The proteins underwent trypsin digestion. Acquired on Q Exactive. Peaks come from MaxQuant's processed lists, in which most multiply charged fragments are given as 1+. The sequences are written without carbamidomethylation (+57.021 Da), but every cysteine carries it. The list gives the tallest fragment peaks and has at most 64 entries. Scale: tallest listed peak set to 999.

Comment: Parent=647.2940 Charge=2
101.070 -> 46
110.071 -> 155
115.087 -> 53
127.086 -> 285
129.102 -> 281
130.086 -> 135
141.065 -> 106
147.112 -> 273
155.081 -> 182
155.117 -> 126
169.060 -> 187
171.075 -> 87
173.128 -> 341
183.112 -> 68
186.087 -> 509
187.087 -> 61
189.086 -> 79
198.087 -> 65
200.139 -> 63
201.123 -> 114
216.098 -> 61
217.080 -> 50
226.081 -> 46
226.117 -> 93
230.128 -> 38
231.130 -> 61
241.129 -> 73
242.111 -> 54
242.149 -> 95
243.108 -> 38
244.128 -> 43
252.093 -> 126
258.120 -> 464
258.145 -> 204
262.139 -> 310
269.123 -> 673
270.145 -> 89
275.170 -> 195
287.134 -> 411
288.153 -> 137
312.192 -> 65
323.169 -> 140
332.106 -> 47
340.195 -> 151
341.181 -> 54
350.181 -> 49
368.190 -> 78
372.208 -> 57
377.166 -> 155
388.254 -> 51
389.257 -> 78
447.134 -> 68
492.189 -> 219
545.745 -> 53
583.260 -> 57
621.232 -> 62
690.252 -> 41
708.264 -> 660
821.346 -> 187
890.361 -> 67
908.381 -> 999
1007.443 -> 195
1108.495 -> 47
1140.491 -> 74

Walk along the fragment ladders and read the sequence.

The precursor m/z of 647.2940 at charge 2+ translates to a neutral mass of 1292.573 Da.

Start at 19.018 (water plus a proton) and follow the y series from the C-terminus:
y1 147.112: +128.094 = K
y2 262.139: +115.027 = D
y3 377.166: +115.027 = D
y4 492.189: +115.023 = D
y5 621.232: +129.043 = E
y6 708.264: +87.032 = S
y7 821.346: +113.082 = L/I
y8 908.381: +87.035 = S
y9 1007.443: +99.062 = V
y10 1108.495: +101.052 = T
MH+ minus the last y ion: 185.09 = a gap that fits A + N, or G + Q (order open)

In the b series, reading runs from the N-terminus and begins at a proton (1.007):
b2 186.087: +185.080 = a gap that fits A + N, or G + Q (order open)
b3 287.134: +101.047 = T

Result: [gap 185.080]TVSLSEDDDK, incomplete where a mass is shown. Read L as L or I.

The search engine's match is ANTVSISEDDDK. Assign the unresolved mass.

The gap of 185.080 is AN, calculated 185.080.
Calculated mass 1292.573 Da; observed 1292.573 Da.

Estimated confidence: confident
Matched peaks:
y(1)-H2O	129.102
y(1)-NH3	130.086
y(1)	147.112
b(2)-NH3	169.060
int. TV-CO	173.128
int. TV-H2O	183.112
b(2)	186.087
int. SE-CO	189.086
int. NT-H2O	198.087
int. TV	201.123
int. NT	216.098
int. SE	217.080
y(2)-H2O	244.128
y(2)	262.139
b(3)-H2O	269.123
int. TVS-H2O	270.145
b(3)	287.134
int. TVS	288.153
int. SED	332.106
b(4)-H2O	368.190
y(3)	377.166
int. SEDD	447.134
y(4)	492.189
y(10)-H2O(2+)	545.745
y(5)	621.232
y(6)-H2O	690.252
y(6)	708.264
y(7)	821.346
y(8)-H2O	890.361
y(8)	908.381
y(9)	1007.443
y(10)	1108.495